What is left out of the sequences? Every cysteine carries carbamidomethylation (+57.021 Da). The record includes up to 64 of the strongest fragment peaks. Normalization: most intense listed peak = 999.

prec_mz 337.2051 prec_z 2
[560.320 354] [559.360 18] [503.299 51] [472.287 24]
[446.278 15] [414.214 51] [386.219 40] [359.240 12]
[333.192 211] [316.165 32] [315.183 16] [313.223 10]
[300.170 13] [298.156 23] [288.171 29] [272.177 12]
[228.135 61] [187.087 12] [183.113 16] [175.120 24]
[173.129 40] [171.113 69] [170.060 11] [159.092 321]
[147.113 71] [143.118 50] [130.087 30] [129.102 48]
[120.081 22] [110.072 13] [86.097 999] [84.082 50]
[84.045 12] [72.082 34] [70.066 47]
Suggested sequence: VAGSALR [85%]
Modifications: none
Formula: C28H52N10O9
Mass error: +5.6 ppm
Share of listed intensity explained: 46%
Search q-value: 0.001
Protein match: Polyketide synthase protein (SMACR_01188, A0A8S8ZY17)
Residues: 1129-1135
Protein's organism: Sordaria macrospora
Neutral mass: 672.396 Da
Order not fixed by the main ion series: V1-A2, A5-L6
Fragment annotation: {"y1": 175.120, "y3": 359.240, "y4": 446.278, "y5": 503.299, "b2": 171.113, "b3": 228.135, "a2": 143.118, "Imm-V": 72.082, "Imm-L/I": 86.097}

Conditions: Species of origin: Sordaria macrospora. Peptides were generated by digestion with trypsin. Measurements were performed with Q Exactive HF as the instrument. Charge deconvolution was applied to those fragments whose charge was readable.